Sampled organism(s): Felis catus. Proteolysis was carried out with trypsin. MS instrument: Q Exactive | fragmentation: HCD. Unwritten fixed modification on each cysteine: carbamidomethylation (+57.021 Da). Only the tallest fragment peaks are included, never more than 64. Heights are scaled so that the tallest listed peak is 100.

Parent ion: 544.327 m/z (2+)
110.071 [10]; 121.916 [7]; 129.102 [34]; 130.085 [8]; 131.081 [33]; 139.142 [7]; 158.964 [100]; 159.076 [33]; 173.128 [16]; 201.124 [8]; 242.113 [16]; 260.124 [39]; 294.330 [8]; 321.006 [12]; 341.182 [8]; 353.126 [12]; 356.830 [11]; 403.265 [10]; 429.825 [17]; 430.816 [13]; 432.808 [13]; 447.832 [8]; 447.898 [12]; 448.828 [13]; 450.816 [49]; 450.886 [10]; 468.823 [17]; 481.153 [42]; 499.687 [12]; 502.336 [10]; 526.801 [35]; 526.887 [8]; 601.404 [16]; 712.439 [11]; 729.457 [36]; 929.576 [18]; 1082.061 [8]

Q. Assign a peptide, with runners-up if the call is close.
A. SATVQVVAGKK
Match probability: 0.99

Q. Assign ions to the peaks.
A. y4 at 403.265 | y5 +V at 502.336 | y6 +V at 601.404 | y7 +Q at 729.457 | y9 +TV at 929.576 | b2 +SA at 159.076 | b3 +T at 260.124 | y1-18 at 129.102 | y1-17 at 130.085 | y7-17 at 712.439 | b3-18 at 242.113 | b4-18 at 341.182 | a2 at 131.081